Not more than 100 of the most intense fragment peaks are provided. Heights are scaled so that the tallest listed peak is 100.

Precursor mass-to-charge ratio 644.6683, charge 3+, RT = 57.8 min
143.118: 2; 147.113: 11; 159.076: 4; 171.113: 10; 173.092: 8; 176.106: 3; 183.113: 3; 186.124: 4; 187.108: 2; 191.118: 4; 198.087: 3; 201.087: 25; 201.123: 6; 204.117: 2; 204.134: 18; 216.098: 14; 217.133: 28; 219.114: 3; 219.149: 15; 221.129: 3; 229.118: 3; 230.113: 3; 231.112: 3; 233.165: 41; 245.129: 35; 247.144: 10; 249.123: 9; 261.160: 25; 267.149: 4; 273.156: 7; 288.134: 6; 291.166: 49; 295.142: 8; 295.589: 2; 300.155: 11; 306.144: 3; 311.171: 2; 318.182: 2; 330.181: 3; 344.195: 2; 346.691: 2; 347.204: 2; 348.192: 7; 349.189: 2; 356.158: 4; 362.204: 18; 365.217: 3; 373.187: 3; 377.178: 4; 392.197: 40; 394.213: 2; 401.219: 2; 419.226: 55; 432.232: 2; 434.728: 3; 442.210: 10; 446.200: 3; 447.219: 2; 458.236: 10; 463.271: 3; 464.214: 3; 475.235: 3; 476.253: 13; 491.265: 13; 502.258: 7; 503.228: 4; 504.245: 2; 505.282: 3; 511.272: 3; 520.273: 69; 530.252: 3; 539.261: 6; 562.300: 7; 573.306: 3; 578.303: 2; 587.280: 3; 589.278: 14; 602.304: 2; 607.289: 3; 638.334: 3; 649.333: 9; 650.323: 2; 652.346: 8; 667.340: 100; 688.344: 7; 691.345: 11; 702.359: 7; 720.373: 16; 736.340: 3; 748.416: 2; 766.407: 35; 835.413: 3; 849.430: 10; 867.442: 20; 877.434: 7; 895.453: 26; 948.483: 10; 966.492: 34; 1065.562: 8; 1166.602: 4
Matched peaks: y1 = 147.113, y2 = 204.134, y3 = 291.166, y4 = 362.204, y5 = 419.226, y6 = 520.273, y7 = 667.340, y8 = 766.407, y9 = 895.453, y11 = 1065.562, b2 = 261.160, b3 = 348.192, b4 = 476.253, b5 = 573.306, b6 = 720.373, b7 = 867.442, y2-18 = 186.124, y2-17 = 187.108, y3-18 = 273.156, y4-18 = 344.195, y4-17^2 = 173.092, y5-18 = 401.219, y6-18 = 502.258, y7-18 = 649.333, y9-18 = 877.434, y10-17^2 = 475.235, b3-18 = 330.181, b4-18 = 458.236, b6-18 = 702.359, b7-18 = 849.430, a2 = 233.165, internal-VA-28 = 143.118, internal-TG = 159.076, internal-VA = 171.113, internal-LS-18 = 183.113, internal-SQ-18 = 198.087, internal-AE = 201.087, internal-LS = 201.123, internal-SQ = 216.098, internal-PF-28 = 217.133, internal-FV-28 = 219.149, internal-FT-28 = 221.129, internal-EV = 229.118, internal-TGA = 230.113, internal-FT-18 = 231.112, internal-PF = 245.129, internal-FV = 247.144, internal-FT = 249.123, internal-FF-28 = 267.149, internal-FTG-18 = 288.134, internal-FF = 295.142, internal-VAE = 300.155, internal-FTG = 306.144, internal-FVA = 318.182, internal-QPF = 373.187, internal-PFF = 392.197, internal-FFV = 394.213, internal-PFFV = 491.265, internal-PFFVA = 562.300, internal-PFFVAE = 691.345
Matches:
  FLSQPFFVAEVFTGASGK (confidence 99%)
Mods: none; Formula: C93H134N20O25; Monoisotopic mass: 1930.9829 Da; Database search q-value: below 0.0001; Precursor neutral mass: 1930.983 Da; Order not fixed by the main ion series: F1-L2, V8-A9

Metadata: The sample was digested using trypsin. Instrument = Q Exactive.